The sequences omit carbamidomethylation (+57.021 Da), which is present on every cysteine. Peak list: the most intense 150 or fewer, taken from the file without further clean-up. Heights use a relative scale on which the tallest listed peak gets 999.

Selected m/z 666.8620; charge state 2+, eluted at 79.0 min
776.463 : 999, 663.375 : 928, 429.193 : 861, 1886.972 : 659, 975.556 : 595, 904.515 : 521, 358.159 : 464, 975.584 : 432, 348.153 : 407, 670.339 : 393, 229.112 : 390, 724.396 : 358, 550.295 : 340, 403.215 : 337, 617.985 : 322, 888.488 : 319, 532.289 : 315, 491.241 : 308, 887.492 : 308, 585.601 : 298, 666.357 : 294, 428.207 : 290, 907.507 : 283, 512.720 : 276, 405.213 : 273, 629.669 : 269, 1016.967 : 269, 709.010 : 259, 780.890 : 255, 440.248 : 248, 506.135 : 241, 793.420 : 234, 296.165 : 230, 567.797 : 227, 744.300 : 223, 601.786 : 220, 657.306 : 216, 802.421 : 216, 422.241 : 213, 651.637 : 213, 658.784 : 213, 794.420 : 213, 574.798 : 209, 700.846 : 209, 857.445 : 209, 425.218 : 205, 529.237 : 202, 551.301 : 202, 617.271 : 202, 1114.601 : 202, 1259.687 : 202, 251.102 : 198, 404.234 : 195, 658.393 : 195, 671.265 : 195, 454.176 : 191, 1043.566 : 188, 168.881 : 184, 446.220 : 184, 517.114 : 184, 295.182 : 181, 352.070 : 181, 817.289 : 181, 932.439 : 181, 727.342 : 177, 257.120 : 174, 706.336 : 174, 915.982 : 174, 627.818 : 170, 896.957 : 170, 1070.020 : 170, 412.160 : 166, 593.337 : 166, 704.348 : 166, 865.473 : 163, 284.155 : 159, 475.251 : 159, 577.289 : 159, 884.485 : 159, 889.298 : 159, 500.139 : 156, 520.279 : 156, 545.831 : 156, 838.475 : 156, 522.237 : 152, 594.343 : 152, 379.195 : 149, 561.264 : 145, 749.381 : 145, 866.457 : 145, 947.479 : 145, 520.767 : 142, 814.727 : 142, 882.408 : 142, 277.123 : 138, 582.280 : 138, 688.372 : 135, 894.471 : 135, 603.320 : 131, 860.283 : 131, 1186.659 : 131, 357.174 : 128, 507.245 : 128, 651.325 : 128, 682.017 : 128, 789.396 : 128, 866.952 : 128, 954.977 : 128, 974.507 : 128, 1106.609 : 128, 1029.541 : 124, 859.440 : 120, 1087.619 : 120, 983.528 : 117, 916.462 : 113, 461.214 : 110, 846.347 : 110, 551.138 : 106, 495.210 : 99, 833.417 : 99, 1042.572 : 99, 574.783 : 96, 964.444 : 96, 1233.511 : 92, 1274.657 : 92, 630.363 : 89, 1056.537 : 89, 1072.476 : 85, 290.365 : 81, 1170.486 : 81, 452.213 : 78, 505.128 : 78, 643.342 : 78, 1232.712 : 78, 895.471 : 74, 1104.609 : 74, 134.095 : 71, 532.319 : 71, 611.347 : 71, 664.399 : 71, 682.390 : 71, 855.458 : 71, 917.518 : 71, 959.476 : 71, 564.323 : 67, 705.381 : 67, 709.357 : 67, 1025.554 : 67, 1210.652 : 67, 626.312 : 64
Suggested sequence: DLEAQLIQQFK
Est. probability: 0.99
Could also be: none
Modified residues: none
Chemical formula: C60H97N15O19
Precursor error: +0.7 ppm
Explained intensity: 24%
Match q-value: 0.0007
Order taken from the database: D1-L2, Q9-K11
Peak labels: 776.463 (y6) | 663.375 (y5) | 429.193 (b4) | 975.556 (y8) | 904.515 (y7) | 358.159 (b3) | 670.339 (b6) | 550.295 (y4) | 888.488 (y7-NH3 M+1) | 532.289 (y4-H2O) | 887.492 (y7-NH3) | 405.213 (y3-NH3) | 422.241 (y3) | 551.301 (y4 M+1) | 894.471 (b8-NH3) | 895.471 (b8-NH3 M+1) | 1104.609 (y9)

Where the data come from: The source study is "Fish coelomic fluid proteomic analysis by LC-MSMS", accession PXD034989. Enzyme used for proteolysis: trypsin. Mass spectrometer used: timsTOF Pro.